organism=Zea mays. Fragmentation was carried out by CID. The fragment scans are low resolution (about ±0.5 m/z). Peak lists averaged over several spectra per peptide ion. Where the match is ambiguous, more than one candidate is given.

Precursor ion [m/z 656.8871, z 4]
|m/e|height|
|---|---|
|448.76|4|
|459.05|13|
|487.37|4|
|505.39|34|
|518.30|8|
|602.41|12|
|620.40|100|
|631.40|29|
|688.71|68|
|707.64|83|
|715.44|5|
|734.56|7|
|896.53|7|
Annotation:
* 505.39 = y2 +EK[TMT6plex]
* 620.40 = y3 +D
* 896.53 = y5 +YL
* 448.76 = y5(2+)
* 459.05 = b8(3+)
* 707.64 = b14(3+)
* 487.37 = y2-H2O
* 602.41 = y3-H2O
* 715.44 = y4-H2O
* 631.40 = b7(2+) or b12(3+)
Call: [TMT6plex]-EHVIK[TMT6plex]PVIPEQYLDEK[TMT6plex] (90%)
Modified residues: a TMT 6/10/11-plex tag on the N-terminus, a TMT 6/10/11-plex tag on K5 and a TMT 6/10/11-plex tag on K16
Calculated mass: 2623.5194 Da
Matched intensity: 78%